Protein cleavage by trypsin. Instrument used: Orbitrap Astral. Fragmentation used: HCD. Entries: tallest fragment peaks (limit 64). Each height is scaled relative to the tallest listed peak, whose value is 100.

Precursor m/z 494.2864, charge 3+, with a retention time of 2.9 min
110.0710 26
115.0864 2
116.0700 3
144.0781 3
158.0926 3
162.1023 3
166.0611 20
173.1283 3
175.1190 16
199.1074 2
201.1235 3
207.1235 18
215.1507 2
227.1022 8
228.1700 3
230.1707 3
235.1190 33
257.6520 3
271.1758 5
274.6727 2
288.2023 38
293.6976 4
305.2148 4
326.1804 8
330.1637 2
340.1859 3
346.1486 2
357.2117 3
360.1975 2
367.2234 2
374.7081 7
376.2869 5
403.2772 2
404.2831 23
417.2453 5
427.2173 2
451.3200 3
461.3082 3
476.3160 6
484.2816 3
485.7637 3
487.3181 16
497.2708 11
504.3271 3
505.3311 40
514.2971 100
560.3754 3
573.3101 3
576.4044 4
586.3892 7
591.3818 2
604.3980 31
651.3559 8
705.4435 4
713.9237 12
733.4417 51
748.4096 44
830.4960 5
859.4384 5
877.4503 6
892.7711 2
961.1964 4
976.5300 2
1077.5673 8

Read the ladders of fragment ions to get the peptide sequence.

The 3+ precursor ion, m/z 494.2864, has neutral mass 1479.837 Da.

y-ion ladder, read starting at the C-terminus, from H2O plus a proton (19.018):
y1 175.1190: +156.1012 = R
y2 288.2023: +113.0833 = L/I
y3 417.2453: +129.0430 = E
y4 514.2971: +97.0518 = P
y5 651.3559: +137.0588 = H
y6 748.4096: +97.0537 = P
y7 877.4503: +129.0407 = E
y8 976.5300: +99.0797 = V
y9 1077.5673: +101.0373 = T
The last y ion falls 403.28 short of MH+, which corresponds to V with the terminal +304.21

Beginning at a proton (1.007), read the b ions from the N-terminus:
b1 404.2831: +403.2758 = V with the terminal +304.21
b2 505.3311: +101.0480 = T
b3 604.3980: +99.0669 = V
b4 733.4417: +129.0437 = E
b5 830.4960: +97.0543 = P

The peptide [+304.2071]-VTVEPHPELR is the match, with a theoretical mass of 1479.837 Da. These steps cannot tell L from I.

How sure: 99%
Identified fragments:
mz,ion
110.0710,imm(H)
158.0926,y(1)-17
173.1283,internal TV-28
175.1190,y(1)
199.1074,internal EP-28
201.1235,internal TV
207.1235,internal PH-28
227.1022,internal EP
235.1190,internal PH
257.6520,y(4)(2+)
271.1758,y(2)-17
288.2023,y(2)
305.2148,cleaved tag
326.1804,y(5)(2+)
330.1637,internal TVE
340.1859,internal PEL
374.7081,y(6)(2+)
376.2869,a(1)
404.2831,b(1)
417.2453,y(3)
427.2173,internal TVEP
484.2816,b(6)(2+)
487.3181,b(2)-18
497.2708,y(4)-17
505.3311,b(2)
514.2971,y(4)
576.4044,a(3)
586.3892,b(3)-18
604.3980,b(3)
651.3559,y(5)
705.4435,a(4)
733.4417,b(4)
748.4096,y(6)
830.4960,b(5)
859.4384,y(7)-18
877.4503,y(7)
976.5300,y(8)
1077.5673,y(9)